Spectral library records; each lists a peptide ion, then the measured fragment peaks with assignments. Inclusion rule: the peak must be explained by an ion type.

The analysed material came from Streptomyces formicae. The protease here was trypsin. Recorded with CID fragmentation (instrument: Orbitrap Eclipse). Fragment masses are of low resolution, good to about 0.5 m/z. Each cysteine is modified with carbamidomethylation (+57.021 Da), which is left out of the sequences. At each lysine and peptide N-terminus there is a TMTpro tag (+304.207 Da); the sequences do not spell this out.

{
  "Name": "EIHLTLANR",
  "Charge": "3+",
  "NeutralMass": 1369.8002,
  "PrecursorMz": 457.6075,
  "data": [[688.51, 5, "y6+ iso1"], [687.45, 51, "y6+"], [684.34, 7, "b3+"], [574.32, 71, "y5+"], [548.28, 5, "b2+ iso1"], [547.28, 32, "b2+"], [473.20, 20, "y4+"], [469.25, 30, "y8++"], [451.58, 73, "prec-H2O+++"], [435.20, 5, "b1+ iso1"], [434.19, 40, "b1+"], [412.70, 15, "y7++"], [399.28, 37, "b4++"], [360.18, 11, "y3+"], [342.67, 100, "b3++"]]
}
Posterior probability: 99%

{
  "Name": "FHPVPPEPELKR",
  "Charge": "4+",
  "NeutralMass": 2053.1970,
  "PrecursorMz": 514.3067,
  "data": [[786.45, 4, "b4+ iso1"], [785.50, 12, "b4+"], [635.38, 100, "y8++"], [590.30, 4, "b2+ iso1"], [589.37, 17, "b2+"], [554.81, 5, "b7++"], [489.30, 9, "y10+++"], [473.78, 10, "y5++"], [424.01, 76, "y8+++"], [393.15, 50, "b4++"], [343.67, 4, "b3++"]]
}
Posterior probability: 99%

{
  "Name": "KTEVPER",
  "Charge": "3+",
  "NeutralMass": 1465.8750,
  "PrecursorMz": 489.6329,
  "data": [[731.44, 2, "y6+ iso1"], [730.39, 5, "y6+"], [646.92, 100, "b6++"], [533.88, 39, "b4++"], [501.17, 3, "y4+ iso1"], [500.29, 26, "y4+"], [484.27, 32, "b3++"], [419.75, 5, "b2++"], [401.15, 3, "y3+"], [385.13, 2, "y3-NH3+ iso1"], [384.22, 9, "y3-NH3+"], [369.24, 8, "b1++"], [175.15, 19, "y1+"]]
}
Posterior probability: 99%

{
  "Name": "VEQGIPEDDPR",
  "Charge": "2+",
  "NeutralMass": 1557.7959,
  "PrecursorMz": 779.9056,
  "data": [[1288.64, 13, "b9+ iso1"], [1287.69, 100, "b9+"], [1172.61, 8, "b8+"], [1057.54, 2, "b7+"], [831.55, 12, "b5+"], [728.42, 4, "y6+"], [661.40, 1, "b3+"], [533.32, 2, "b2+"], [404.30, 2, "b1+"], [272.15, 29, "y2+"]]
}
Posterior probability: 99%